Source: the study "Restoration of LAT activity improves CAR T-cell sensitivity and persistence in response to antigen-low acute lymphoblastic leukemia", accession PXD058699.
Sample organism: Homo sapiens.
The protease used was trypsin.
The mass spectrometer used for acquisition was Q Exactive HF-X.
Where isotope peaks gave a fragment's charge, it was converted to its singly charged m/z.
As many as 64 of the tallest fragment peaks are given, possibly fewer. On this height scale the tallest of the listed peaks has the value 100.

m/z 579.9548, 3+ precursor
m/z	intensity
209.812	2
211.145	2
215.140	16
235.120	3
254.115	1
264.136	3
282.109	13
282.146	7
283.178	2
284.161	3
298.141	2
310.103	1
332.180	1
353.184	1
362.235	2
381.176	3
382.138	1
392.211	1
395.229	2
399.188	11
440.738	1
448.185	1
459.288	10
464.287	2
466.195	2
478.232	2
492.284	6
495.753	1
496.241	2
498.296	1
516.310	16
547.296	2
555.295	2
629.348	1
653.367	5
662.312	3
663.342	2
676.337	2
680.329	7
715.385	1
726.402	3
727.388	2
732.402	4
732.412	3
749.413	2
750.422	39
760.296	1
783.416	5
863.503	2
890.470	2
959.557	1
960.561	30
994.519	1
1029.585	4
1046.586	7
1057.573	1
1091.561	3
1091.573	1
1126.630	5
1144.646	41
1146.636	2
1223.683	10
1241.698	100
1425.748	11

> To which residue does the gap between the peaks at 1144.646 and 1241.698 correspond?
The step is 97.052; proline (P) has residue mass 97.053 and matches it.

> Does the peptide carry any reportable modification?
Yes. What should be reported: phosphorylation on S3 and a SILAC label on K16.

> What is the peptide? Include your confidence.
TLS(ph)DPPSPLPHGPPNK(+4)
Confidence in the match: highly likely, 95%

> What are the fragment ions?
y12 = 1241.698; y11 = 1144.646; y7 = 750.422; y9 = 960.561; b2 = 215.140; y5 = 516.310; y14-H3PO4 = 1425.748; b4-H3PO4 = 399.188; y12-H2O = 1223.683; y4 = 459.288; PPS internal = 282.146; b7-H3PO4 = 680.329; PPSPL internal = 492.284; y6 = 653.367; y11-H2O = 1126.630; y10-H2O = 1029.585; PPS-H2O internal = 264.136; PH internal = 235.120; b3-H3PO4 = 284.161; b5-H3PO4 = 496.241; y3 = 362.235; precursor-H3PO4³⁺ = 547.296; b9-H3PO4 = 890.470; PSPL internal = 395.229; PL internal = 211.145; y8 = 863.503; b7-H2O = 760.296; b3 = 382.138

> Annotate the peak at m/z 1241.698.
m/z 1241.698 = y12; the last 12 residues (PPSPLPHGPPNK), charge 1+.

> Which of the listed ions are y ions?
y3, y4, y5, y6, y7, y8, y9, y11 and y12.